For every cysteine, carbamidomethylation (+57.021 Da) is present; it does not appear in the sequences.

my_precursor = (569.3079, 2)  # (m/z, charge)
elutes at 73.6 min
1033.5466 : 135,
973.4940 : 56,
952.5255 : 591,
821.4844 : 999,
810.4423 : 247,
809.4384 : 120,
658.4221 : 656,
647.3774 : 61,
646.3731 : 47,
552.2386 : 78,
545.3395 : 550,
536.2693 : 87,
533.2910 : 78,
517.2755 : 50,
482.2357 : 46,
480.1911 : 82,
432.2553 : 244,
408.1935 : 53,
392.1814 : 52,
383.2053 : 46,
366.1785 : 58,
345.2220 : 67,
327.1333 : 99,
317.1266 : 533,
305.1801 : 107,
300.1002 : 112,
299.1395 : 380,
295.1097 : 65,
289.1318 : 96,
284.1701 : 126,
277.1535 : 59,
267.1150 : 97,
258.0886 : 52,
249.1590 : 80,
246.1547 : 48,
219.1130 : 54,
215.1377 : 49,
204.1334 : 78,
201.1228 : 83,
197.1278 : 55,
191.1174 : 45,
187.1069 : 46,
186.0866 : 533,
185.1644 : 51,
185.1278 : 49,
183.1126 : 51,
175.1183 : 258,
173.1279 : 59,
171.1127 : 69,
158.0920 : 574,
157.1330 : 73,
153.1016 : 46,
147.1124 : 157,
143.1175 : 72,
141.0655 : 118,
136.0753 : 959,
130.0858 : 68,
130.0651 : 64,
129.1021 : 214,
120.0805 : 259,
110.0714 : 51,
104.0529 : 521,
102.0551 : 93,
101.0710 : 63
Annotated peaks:
175.12  y1
246.15  y2
345.22  y3
432.26  y4
545.34  y5
658.42  y6
821.48  y7
952.53  y8
186.09  b2
317.13  b3
480.19  b4
300.10  b3-NH3
158.09  a2
289.13  a3
143.12  internal VA-CO
171.11  internal VA
173.13  internal IS-CO
183.11  internal IS-H2O
187.11  internal SV
201.12  internal IS
249.16  internal YI-CO
267.12  internal MY-CO
277.15  internal YI
295.11  internal MY
408.19  internal MYI
104.05  M immonium
136.08  Y immonium
Proposed peptides:
- NAMYIISVAR 99%
Mods: none; Calculated mass: 1136.6012 Da; Cleavages seen: 8 of 9; Measured neutral mass: 1136.601 Da

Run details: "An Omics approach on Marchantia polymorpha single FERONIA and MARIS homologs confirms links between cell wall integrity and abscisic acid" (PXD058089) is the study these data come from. Organism: Marchantia polymorpha. Conditions of this sample: run type: fraction series; material: thallus with rhizoids; pooled conditions: Tak-1, Tak-2, Mpfer-1, Mpmri-1; extract: strong cation exchange fractionation; fraction: SCX fraction 7. The protease used was trypsin. These are HCD spectra acquired on Q Exactive Plus.